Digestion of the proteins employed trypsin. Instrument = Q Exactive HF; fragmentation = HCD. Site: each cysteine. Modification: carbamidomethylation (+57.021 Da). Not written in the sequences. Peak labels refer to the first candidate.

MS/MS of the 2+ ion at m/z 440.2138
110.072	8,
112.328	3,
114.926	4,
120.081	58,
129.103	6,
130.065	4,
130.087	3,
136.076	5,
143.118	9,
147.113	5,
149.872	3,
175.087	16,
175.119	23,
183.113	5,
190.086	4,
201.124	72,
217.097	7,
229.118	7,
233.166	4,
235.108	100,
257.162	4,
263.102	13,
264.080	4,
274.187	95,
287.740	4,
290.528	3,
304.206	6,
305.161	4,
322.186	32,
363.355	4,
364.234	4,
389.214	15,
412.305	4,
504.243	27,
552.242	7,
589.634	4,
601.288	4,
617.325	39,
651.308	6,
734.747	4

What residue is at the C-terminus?
Residue: arginine (R).

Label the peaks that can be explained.
ion	m/z
y1	175.12
y2	274.19
y3	389.21
y4	504.24
y5	617.33
b2	263.10
y2-NH3	257.16
a2	235.11
internal-LD-CO	201.12
internal-LD	229.12
imm F	120.08

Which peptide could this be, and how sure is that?
DFLDDVR
How sure: very strong